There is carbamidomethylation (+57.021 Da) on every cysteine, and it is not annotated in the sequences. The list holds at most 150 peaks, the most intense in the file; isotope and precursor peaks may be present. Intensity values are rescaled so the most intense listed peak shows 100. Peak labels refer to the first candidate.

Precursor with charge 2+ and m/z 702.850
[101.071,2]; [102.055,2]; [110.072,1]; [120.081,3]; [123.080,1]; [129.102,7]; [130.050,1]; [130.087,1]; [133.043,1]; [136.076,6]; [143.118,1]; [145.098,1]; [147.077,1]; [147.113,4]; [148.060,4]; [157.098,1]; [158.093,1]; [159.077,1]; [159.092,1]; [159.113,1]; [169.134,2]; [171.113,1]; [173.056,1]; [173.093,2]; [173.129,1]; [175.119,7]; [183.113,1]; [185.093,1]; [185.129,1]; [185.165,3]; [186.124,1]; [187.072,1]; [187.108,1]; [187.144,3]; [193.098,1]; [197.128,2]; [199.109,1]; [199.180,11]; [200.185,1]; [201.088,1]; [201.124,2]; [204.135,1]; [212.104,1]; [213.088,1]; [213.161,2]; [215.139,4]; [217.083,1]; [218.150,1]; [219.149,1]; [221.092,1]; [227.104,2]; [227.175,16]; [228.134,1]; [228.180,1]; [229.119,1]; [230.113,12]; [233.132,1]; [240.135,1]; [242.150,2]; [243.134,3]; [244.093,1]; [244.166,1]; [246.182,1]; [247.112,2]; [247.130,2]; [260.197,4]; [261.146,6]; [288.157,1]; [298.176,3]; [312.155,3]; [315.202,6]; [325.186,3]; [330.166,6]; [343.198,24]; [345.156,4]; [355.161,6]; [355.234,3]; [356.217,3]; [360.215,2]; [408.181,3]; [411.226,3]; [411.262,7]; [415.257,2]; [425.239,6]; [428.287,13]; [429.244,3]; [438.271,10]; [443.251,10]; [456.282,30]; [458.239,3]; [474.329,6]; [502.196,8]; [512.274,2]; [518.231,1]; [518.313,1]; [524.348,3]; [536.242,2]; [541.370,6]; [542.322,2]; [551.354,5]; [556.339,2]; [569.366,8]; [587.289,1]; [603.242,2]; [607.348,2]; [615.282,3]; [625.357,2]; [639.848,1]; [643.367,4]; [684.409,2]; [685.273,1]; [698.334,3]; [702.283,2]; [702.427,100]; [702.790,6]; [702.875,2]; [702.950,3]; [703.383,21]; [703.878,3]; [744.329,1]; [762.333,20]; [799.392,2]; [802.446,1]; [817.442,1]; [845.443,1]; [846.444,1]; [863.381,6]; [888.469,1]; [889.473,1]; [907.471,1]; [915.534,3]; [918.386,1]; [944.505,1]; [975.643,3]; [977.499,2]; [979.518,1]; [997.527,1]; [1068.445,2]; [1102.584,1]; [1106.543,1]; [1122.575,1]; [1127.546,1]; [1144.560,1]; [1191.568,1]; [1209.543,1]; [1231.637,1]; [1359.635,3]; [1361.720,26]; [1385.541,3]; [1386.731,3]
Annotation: [(148.060, "y1"), (261.146, "y2"), (408.181, "y3"), (536.242, "y4"), (762.333, "y6"), (863.381, "y7"), (227.175, "b2"), (356.217, "b3"), (443.251, "b4"), (542.322, "b5"), (643.367, "b6"), (997.527, "b9"), (1144.560, "b10"), (130.050, "y1-H2O"), (243.134, "y2-H2O"), (518.231, "y4-H2O"), (698.334, "y6-CH4SO"), (744.329, "y6-H2O"), (425.239, "b4-H2O"), (625.357, "b6-H2O"), (979.518, "b9-H2O"), (1127.546, "b10-NH3"), (199.180, "a2"), (415.257, "a4"), (288.157, "int. SVT"), (298.176, "int. VTP"), (312.155, "int. LES-H2O"), (330.166, "int. LES"), (355.161, "int. PEQ"), (502.196, "int. PEQM[Oxidation]"), (615.282, "int. PEQM[Oxidation]L"), (101.071, "imm Q"), (102.055, "imm E"), (200.185, "a2 M+1"), (228.180, "b2 M+1")]
Possible identities:
  ILESVTPEQM[Oxidation]LE	99%
Modified residues: oxidation on M10
Elemental formula: C60H101N13O23S
Intensity explained: 25%
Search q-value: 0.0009
Neutral mass: 1403.685 Da
Order not fixed by the main ion series: P7-E8

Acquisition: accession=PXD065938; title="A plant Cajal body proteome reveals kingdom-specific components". The sample was sourced from Nicotiana benthamiana. Experimental condition: material: leaf nuclear fractions and isolated Cajal bodies; extract: fluorescence-activated sorted nuclei and particles, crosslink reversed; method: label-free, Orbitrap Exploris 480, top20 HCD; pooled peak list. The peptides result from digestion with trypsin. Fragments with a clear isotope pattern were recalculated as singly charged ions.